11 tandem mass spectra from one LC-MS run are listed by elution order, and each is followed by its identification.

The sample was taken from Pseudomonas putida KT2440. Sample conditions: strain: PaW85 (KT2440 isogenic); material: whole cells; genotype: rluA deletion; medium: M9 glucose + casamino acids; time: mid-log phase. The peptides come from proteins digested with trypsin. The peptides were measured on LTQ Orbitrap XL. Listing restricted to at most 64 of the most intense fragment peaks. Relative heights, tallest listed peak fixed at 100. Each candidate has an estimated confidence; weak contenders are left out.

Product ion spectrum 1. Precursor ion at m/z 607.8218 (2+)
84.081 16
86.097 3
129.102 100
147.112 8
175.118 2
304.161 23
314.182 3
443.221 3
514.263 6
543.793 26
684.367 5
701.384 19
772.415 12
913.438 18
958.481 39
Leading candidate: GAKGEAPENTLK
Match confidence: 0.99
Other candidates: n/a
Annotation:
- 129.102: y1-H2O
- 958.481: y9
- 543.793: y10 2+
- 701.384: y6
- 84.081: imm(K-NH3)
- 772.415: y7
- 147.112: y1
- 514.263: b6
- 684.367: y6-NH3
- 443.221: b5
- 314.182: b4
- 86.097: imm(L/I)

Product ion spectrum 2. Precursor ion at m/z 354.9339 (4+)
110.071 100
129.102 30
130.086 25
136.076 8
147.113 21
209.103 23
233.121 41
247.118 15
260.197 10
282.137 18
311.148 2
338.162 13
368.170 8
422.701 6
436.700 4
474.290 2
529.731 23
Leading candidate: HAFHAGNHADVLK
Match confidence: 0.99
Other candidates: n/a
Annotation:
- 110.071: imm(H)
- 129.102: y1-H2O
- 130.086: y1-NH3
- 529.731: b10 2+
- 209.103: b2
- 147.113: y1
- 247.118: b4 2+
- 338.162: b3-H2O
- 260.197: y2
- 368.170: b7 2+
- 436.700: b8 2+
- 311.148: b6 2+
- 474.290: y4

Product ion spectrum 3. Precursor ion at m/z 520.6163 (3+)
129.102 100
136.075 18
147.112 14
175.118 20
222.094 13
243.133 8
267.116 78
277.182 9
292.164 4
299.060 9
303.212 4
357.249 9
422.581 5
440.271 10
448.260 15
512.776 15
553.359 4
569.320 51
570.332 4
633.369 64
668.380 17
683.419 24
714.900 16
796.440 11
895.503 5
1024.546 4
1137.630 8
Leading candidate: MYKLEVQDLHKR
Match confidence: 0.99
Other candidates: n/a
Annotation:
- 267.116: a2
- 633.369: y10 2+
- 569.320: y9 2+
- 175.118: y1
- 136.075: imm(Y)
- 668.380: y5
- 714.900: y11 2+
- 448.260: y7 2+
- 512.776: y8 2+
- 796.440: y6
- 440.271: y3
- 277.182: y4 2+
- 243.133: LE internal
- 1137.630: y9
- 422.581: y10 3+
- 895.503: y7
- 553.359: y4
- 292.164: YK internal
- 1024.546: y8
- 303.212: y2

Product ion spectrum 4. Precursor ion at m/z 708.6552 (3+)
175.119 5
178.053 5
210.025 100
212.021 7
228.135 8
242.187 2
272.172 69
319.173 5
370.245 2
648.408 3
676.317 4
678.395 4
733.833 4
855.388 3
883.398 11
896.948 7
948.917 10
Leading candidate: LNMGNQDNNSFREGIDGSR
Match confidence: 0.90
Other candidates: n/a
Annotation:
- 883.398: y16 2+
- 948.917: y17 2+
- 228.135: b2
- 175.119: y1
- 319.173: y3
- 676.317: y12 2+
- 733.833: y13 2+

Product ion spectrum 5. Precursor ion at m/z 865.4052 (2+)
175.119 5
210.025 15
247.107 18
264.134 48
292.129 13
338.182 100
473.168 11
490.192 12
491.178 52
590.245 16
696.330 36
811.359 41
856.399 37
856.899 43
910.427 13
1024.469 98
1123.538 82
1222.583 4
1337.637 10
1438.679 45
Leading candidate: QYTDVVNVDSGVDYR
Match confidence: 0.99
Other candidates: n/a
Annotation:
- 338.182: y2
- 1024.469: y9
- 1123.538: y10
- 491.178: b4-NH3
- 264.134: a2
- 1438.679: y13
- 856.899: parent-NH3 2+
- 811.359: y7
- 856.399: parent-H2O 2+
- 696.330: y6
- 590.245: b5-NH3
- 292.129: b2
- 910.427: y8
- 490.192: b4-H2O
- 1337.637: y12
- 175.119: y1

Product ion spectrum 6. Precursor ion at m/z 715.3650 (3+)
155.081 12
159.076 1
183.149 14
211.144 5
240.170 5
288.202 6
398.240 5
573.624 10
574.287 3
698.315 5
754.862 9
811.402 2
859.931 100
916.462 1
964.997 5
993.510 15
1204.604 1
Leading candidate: SAGPIPLLMVEC[+57.0215]SSEREIR
Match confidence: 0.90
Other candidates: n/a
Annotation:
- 859.931: y14 2+
- 993.510: y17 2+
- 183.149: PI-CO internal
- 155.081: GP internal
- 754.862: y12 2+
- 288.202: y2
- 211.144: PI internal
- 964.997: y16 2+
- 698.315: y11 2+
- 811.402: y13 2+
- 159.076: b2
- 916.462: y15 2+

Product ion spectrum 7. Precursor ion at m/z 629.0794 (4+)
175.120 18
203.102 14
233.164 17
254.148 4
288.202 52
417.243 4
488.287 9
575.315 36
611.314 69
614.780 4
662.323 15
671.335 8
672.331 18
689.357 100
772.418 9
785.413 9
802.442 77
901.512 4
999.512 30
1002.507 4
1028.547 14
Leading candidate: TTYSNPPTHGATIVATVLNSAELR
Match confidence: 0.90
Other candidates: n/a
Annotation:
- 689.357: y6
- 802.442: y7
- 288.202: y2
- 575.315: y5
- 175.120: y1
- 672.331: y6-NH3
- 662.323: b13-H2O 2+
- 203.102: b2
- 488.287: y4
- 785.413: y7-NH3
- 671.335: b13 2+
- 901.512: y8
- 417.243: y3
- 614.780: b12 2+

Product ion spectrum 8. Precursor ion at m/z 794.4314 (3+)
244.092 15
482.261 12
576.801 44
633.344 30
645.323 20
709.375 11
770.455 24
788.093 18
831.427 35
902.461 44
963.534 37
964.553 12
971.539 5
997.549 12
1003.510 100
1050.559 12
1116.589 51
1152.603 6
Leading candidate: KHQSLTLTENLLTASVYSFTK
Match confidence: 0.90
Other candidates: n/a
Annotation:
- 1003.510: y9
- 1116.589: y10
- 576.801: b10 2+
- 902.461: y8
- 831.427: y7
- 633.344: b11 2+
- 645.323: y5
- 244.092: EN internal
- 482.261: y4
- 1152.603: b10

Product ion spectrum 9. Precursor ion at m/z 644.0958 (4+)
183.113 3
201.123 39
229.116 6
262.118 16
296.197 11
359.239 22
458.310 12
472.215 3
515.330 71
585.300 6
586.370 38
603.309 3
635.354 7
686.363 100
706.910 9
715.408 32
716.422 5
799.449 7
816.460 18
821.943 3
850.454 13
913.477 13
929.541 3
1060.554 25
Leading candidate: ISLMTGASLGNDLDKQLTEAGVLAR
Match confidence: 0.90
Other candidates: n/a
Annotation:
- 515.330: y5
- 201.123: b2
- 586.370: y6
- 715.408: y7
- 359.239: y3
- 816.460: y8
- 850.454: y16 2+
- 913.477: b10-H2O
- 458.310: y4
- 296.197: b3-H2O
- 229.116: DL internal
- 585.300: b6-H2O
- 183.113: b2-H2O
- 929.541: y9
- 603.309: b6
- 821.943: y15 2+

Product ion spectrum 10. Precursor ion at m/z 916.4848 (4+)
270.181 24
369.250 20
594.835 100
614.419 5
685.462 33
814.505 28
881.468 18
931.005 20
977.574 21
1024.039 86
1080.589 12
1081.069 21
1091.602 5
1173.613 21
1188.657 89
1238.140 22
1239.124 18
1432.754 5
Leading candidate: AVVVLDENDKVLHSELVGEIADEPNYEAALAVLK
Match confidence: 0.90
Other candidates: n/a
Annotation:
- 594.835: y11 2+
- 1188.657: y11
- 1024.039: b19 2+
- 685.462: y7
- 814.505: y8
- 270.181: b3
- 1238.140: b23 2+
- 977.574: y9
- 1173.613: b22 2+
- 369.250: b4
- 931.005: b17 2+
- 881.468: b16 2+
- 1080.589: b20 2+
- 1432.754: b13
- 1091.602: y10
- 614.419: y6

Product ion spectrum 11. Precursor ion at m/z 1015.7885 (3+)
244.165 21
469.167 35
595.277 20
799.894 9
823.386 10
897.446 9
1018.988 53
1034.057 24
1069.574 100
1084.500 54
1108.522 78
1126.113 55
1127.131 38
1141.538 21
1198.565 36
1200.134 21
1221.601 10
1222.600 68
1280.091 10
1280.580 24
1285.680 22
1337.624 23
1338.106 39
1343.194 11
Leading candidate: EGGQDYDIMGWSRDDVIGDILDQYER
Match confidence: 0.90
Other candidates: n/a
Annotation:
- 1108.522: y9
- 1084.500: y18 2+
- 1018.988: y17 2+
- 1198.565: y20 2+
- 469.167: b5-H2O
- 1337.624: y22 2+
- 595.277: y4
- 1221.601: y10
- 1280.091: y21 2+
- 823.386: y6
- 897.446: y15 2+